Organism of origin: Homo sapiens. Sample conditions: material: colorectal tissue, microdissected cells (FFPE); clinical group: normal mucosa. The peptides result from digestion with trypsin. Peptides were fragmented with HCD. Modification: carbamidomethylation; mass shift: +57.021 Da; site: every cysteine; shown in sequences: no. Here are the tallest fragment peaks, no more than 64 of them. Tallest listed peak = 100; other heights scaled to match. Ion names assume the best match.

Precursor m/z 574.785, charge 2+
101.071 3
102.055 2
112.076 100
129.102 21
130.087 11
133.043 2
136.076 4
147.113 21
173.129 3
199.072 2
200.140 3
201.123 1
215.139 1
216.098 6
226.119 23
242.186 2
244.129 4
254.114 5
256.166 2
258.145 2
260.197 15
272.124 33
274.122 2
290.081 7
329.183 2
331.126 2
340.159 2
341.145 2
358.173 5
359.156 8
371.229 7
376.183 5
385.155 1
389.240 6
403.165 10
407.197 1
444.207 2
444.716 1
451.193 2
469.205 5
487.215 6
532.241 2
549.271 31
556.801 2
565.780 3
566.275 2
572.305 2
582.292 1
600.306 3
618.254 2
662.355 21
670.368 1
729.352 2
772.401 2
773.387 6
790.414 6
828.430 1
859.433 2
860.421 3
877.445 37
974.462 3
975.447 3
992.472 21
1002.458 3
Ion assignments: {"101.071": "Q immonium", "102.055": "E immonium", "129.102": "a1", "130.087": "y1-17", "133.043": "C(cam) immonium", "147.113": "y1", "216.098": "internal SQ", "242.186": "y2-18", "244.129": "a2", "254.114": "b2-18", "260.197": "y2", "272.124": "b2", "274.122": "internal IC", "290.081": "internal CE", "329.183": "internal SQI", "331.126": "internal DSQ", "341.145": "b3-18", "359.156": "b3", "371.229": "y3-18", "385.155": "internal ICE-18", "389.240": "y3", "403.165": "internal ICE", "444.207": "internal DSQI", "469.205": "b4-18", "487.215": "b4", "532.241": "y4-17", "549.271": "y4", "565.780": "precursor-18^2", "566.275": "precursor-17^2", "582.292": "b5-18", "662.355": "y5", "772.401": "y6-18", "773.387": "y6-17", "790.414": "y6", "859.433": "y7-18", "860.421": "y7-17", "877.445": "y7", "974.462": "y8-18", "975.447": "y8-17", "992.472": "y8", "1002.458": "b8"}
What it could be: {"(+43.01)-LDSQICELK": 0.99}
Modifications: carbamylation on the N-terminus; Elemental formula: C47H81N13O18S; Monoisotopic mass: 1147.5543 Da; Share of listed intensity explained: 66%; Bonds covered: 8 of 8; Species: Homo sapiens; Stretches of unproven order: none